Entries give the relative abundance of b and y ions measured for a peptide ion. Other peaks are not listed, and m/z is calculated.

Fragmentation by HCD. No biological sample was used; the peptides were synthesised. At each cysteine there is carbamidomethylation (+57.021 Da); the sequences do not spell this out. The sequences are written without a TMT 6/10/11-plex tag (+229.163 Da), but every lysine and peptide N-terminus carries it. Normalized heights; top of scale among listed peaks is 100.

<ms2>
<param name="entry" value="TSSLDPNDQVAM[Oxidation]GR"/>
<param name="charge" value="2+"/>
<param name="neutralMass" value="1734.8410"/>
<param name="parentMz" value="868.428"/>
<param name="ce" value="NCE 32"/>
<MZ>175.12 232.14 331.22 418.25 450.21 505.28 618.37 677.34 733.39 944.49 1003.46 1059.52 1118.49 1187.57 1286.64 1357.68 1405.64</MZ>
<y>3 3 9 5 1 6 7 11 100 2 32 15 2 3 3 2 2</y>
<ann>"y1" "y2" "b1" "b2" "y4" "b3" "b4" "y6" "b5" "b7" "y9" "b8" "y10" "b9" "b10" "b11" "y13"</ann>
</ms2>

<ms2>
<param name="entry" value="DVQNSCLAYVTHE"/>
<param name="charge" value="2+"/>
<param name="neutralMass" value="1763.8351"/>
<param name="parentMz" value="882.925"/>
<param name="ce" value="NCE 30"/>
<MZ>285.12 345.20 386.17 444.27 485.24 572.32 648.30 686.37 719.34 773.40 809.40 832.42 933.43 992.45 1046.51 1079.48 1117.55 1193.53 1280.61 1321.58 1379.68 1420.65 1480.73</MZ>
<y>100 20 66 12 16 15 13 14 6 12 9 2 27 1 27 1 59 2 38 1 26 2 14</y>
<ann>"y2" "b1" "y3" "b2" "y4" "b3" "y5" "b4" "y6" "b5" "b12++" "y7" "b6" "y8" "b7" "y9" "b8" "y10" "b9" "y11" "b10" "y12" "b11"</ann>
</ms2>

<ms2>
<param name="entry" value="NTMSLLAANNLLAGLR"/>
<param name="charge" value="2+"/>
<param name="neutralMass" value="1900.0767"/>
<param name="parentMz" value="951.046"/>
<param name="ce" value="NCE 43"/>
<MZ>175.12 288.20 344.21 345.22 416.26 445.26 529.35 576.30 642.43 663.33 756.47 776.42 870.52 889.50 941.55 960.54 1012.59 1031.58 1125.67 1145.62 1238.76 1325.79 1456.83 1557.88</MZ>
<y>80 6 96 20 20 100 17 52 11 87 12 87 10 52 18 29 25 13 18 8 8 14 8 3</y>
<ann>"y1" "y2" "b1" "y3" "y4" "b2" "y5" "b3" "y6" "b4" "y7" "b5" "y8" "b6" "y9" "b7" "y10" "b8" "y11" "b9" "y12" "y13" "y14" "y15"</ann>
</ms2>

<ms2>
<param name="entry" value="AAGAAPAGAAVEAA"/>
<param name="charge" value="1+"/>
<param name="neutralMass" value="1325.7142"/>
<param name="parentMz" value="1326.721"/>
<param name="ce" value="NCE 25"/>
<MZ>301.21 372.24 429.27 500.30 571.34 668.39 739.43 756.39 796.45 827.43 867.49 938.53 955.48 1026.52 1037.59 1166.64 1237.67</MZ>
<y>5 8 5 23 100 6 24 55 13 15 33 42 3 8 62 44 44</y>
<ann>"b1" "b2" "b3" "b4" "b5" "b6" "b7" "y9" "b8" "y10" "b9" "b10" "y12" "y13" "b11" "b12" "b13"</ann>
</ms2>

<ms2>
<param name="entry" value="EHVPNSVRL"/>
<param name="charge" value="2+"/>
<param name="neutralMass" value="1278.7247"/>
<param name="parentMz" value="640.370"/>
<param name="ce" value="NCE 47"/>
<MZ>288.20 346.70 359.21 387.27 403.72 447.24 474.30 496.27 588.35 595.34 685.40 784.47 806.44 921.53</MZ>
<y>6 1 69 4 5 2 4 100 1 49 26 5 2 7</y>
<ann>"y2" "b4++" "b1" "y3" "b5++" "b6++" "y4" "b2" "y5" "b3" "y6" "y7" "b5" "y8"</ann>
</ms2>

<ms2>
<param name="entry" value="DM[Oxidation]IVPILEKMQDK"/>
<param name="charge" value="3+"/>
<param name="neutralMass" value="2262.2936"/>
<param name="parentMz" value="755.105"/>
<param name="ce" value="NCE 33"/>
<MZ>345.20 376.28 491.30 492.23 554.33 605.32 618.85 619.36 675.40 704.39 731.94 757.46 780.47 830.00 886.54 914.52 944.52 960.06 1236.70 1349.79 1559.92</MZ>
<y>91 100 9 11 22 13 9 20 15 28 4 7 61 20 7 9 13 7 7 7 11</y>
<ann>"b1" "y1" "y2" "b2" "y5++" "b3" "y6++" "y3" "y7++" "b4" "y8++" "b9++" "y9++" "y10++" "y11++" "b6" "b12++" "y12++" "y6" "y7" "y9"</ann>
</ms2>

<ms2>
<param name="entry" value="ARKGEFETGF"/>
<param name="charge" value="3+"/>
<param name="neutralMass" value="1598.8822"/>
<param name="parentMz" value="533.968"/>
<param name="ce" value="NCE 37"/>
<MZ>166.09 223.11 229.16 301.21 324.16 407.79 436.30 457.31 500.82 574.35 638.87 650.35 689.40 717.91 1143.59</MZ>
<y>100 59 3 4 8 2 3 3 28 15 57 4 17 26 1</y>
<ann>"y1" "y2" "b2++" "b1" "y3" "b3++" "b4++" "b2" "b5++" "b6++" "b7++" "y9++" "b8++" "b9++" "y8"</ann>
</ms2>